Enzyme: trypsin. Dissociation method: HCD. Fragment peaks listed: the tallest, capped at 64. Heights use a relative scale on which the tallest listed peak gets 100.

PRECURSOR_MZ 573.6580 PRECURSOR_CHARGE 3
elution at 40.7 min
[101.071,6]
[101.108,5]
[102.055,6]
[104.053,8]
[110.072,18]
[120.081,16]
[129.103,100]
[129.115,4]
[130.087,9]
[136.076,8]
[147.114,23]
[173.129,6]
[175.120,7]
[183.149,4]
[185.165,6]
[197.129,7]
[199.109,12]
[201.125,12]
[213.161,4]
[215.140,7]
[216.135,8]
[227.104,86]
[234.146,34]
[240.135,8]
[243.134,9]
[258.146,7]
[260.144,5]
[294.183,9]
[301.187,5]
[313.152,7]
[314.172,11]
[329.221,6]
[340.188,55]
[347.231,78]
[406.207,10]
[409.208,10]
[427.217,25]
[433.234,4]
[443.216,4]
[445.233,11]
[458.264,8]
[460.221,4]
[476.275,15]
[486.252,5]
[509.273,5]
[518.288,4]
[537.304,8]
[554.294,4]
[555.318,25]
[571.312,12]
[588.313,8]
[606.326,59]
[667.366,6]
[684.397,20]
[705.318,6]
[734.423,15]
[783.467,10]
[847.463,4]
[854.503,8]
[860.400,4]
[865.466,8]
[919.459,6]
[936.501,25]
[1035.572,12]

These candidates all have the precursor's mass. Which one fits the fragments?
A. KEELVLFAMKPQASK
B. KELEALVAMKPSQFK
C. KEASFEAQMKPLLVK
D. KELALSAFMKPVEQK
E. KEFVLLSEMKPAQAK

B; KELEALVAMKPSQFK. Matched b and y ion counts: 4 for A, 15 for B, 2 for C, 2 for D and 2 for E.

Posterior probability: 99%
Assigned peaks: y1-H2O (129.103); y5 (606.326); y8 (936.501); y1 (147.114); b6 (684.397); F immonium (120.081); y6 (734.423); b5 (571.312); y9 (1035.572); internal-LEA (314.172); b7 (783.467); y1-NH3 (130.087); y2 (294.183); y7 (865.466); b2-H2O (240.135); y5-H2O (588.313); M immonium (104.053); b8 (854.503); b2 (258.146); internal-PSQ (313.152); Q immonium (101.071); b6-NH3 (667.366); E immonium (102.055); y4 (509.273); a1 (101.108); y7-H2O (847.463); y9^2+ (518.288); y7^2+ (433.234); internal-ELEA (443.216); internal-PSQF (460.221)